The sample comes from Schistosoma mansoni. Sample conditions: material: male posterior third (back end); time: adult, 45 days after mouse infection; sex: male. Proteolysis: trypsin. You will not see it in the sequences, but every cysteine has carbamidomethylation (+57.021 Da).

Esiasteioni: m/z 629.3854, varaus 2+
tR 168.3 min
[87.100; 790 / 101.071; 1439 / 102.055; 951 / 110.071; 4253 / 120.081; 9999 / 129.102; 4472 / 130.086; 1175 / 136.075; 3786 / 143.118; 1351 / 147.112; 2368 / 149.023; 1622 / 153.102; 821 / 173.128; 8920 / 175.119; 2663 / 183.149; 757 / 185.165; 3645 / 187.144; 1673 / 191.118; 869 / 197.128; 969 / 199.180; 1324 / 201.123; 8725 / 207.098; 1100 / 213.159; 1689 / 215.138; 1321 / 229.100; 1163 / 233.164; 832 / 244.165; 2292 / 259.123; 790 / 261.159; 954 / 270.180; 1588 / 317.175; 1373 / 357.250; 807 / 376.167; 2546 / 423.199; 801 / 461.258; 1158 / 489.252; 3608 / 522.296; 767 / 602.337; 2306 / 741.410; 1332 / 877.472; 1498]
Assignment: TVVPMFLILPK (confidence 90%)
Modifications: none | Elemental formula: C62H104N12O13S | Monoisotopic mass: 1256.7567 Da | Error: -0.3 ppm | Bond coverage: 4 of 10 | Protein match: Prolyl endopeptidase (W8GKU3) | Location: 450-460 | Organism: Schistosoma mansoni | Precursor neutral mass: 1256.756 Da | Order taken from the database: T1-V2, V3-I8
Fragment annotation:
y1 147.112
y2 244.165
y3 357.250
b2 201.123
y1-H2O 129.102
y1-NH3 130.086
a2 173.128
int. PMF 376.167
int. PMFL 489.252
int. PMFLI 602.337
imm F 120.081